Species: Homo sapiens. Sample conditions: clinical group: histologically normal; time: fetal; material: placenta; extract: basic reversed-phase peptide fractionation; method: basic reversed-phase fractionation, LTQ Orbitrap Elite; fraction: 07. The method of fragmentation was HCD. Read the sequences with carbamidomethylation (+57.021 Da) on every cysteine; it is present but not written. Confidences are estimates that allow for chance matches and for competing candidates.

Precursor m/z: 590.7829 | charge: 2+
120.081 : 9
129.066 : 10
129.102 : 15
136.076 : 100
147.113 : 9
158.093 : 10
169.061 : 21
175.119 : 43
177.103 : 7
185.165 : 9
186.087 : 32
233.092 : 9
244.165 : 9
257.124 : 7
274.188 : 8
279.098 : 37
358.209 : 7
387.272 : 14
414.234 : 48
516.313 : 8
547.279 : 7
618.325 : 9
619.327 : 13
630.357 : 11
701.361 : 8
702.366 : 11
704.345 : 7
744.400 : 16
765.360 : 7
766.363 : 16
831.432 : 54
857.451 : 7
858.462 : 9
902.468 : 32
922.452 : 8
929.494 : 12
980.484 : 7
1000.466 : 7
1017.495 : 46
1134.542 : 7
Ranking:
1. YN(deam)ASNNELVR: 99%
Elemental formula: C49H77N15O19; Theoretical neutral mass: 1179.5520 Da; Mass error: -0.7 ppm; Intensity explained: 55%; Bonds covered: 9 of 9; Stretches of unproven order: none
Peak labels: Imm-Y (136.076) | y1-NH3 (158.093) | y1 (175.119) | y2 (274.188) | b2 (279.098) | y3 (387.272) | y4 (516.313) | y5 (630.357) | y6 (744.400) | y7 (831.432) | y8 (902.468) | y9-NH3 (1000.466) | y9 (1017.495)